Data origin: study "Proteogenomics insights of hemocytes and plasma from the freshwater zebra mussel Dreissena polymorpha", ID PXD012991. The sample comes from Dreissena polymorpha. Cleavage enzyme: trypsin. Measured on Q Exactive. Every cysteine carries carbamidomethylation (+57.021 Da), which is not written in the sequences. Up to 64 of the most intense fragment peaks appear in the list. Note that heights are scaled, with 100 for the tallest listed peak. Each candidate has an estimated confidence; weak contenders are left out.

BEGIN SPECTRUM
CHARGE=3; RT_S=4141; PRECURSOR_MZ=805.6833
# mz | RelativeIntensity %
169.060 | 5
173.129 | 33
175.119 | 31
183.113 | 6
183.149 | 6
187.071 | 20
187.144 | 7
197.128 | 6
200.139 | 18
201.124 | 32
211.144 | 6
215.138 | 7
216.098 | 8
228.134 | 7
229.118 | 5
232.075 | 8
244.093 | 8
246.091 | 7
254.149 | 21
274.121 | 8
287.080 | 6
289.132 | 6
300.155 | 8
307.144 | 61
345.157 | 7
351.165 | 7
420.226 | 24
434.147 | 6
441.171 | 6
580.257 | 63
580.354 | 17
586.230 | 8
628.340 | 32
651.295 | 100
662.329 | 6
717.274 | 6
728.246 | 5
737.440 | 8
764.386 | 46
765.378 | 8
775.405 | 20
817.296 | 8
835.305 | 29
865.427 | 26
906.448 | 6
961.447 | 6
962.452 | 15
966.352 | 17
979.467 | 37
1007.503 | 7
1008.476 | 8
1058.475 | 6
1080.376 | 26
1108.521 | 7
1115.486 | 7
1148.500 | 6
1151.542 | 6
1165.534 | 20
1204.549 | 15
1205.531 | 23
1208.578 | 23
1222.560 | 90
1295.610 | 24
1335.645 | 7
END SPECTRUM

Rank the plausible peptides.
EGICGSCAMNIGGENTLACLCK
Assignment confidence: confident, 99%

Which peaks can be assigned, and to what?
y5 651.295 | y11 1222.560 | y4 580.257 | y2 307.144 | y6 764.386 | y8 979.467 | b8 835.305 | b10 1080.376 | y7 865.427 | y3 420.226 | y11-NH3 1205.531 | b2 187.071 | y10 1165.534 | internal NI-CO 200.139 | b9 966.352 | y11-H2O 1204.549 | y8-NH3 962.452 | internal NT 216.098 | b8-H2O 817.296 | internal CA 232.075 | b3 300.155 | b6-H2O 586.230 | internal EN 244.093 | internal IC 274.121 | y12 1335.645 | internal NI 228.134 | internal TL-CO 187.144 | internal TL 215.138 | internal LAC 345.157 | y9 1108.521 | internal MN 246.091 | internal TL-H2O 197.128 | y8-H2O 961.447 | y2-H2O 289.132 | y10-NH3 1148.500 | b2-H2O 169.060

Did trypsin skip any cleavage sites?
It has none.

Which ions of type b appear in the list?
b2, b3, b8, b9 and b10.

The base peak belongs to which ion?
The signal at m/z 651.295 corresponds to y5, namely the last 5 residues (ACLCK), charge 1+.